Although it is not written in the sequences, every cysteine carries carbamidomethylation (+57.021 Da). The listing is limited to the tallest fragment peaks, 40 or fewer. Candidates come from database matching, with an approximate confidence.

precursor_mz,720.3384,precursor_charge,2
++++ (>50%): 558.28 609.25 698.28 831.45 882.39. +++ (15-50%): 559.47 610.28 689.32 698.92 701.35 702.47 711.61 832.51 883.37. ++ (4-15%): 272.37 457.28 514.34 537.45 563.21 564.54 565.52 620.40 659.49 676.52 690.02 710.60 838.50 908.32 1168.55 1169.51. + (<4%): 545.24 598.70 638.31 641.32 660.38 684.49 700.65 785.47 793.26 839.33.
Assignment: none found

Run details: Sampled organism(s): Serendipita vermifera MAFF 305830. Experimental condition: method: 2D LC-MS/MS, LTQ Orbitrap. Cleavage enzyme: trypsin. Fragment tolerance: 0.5 m/z.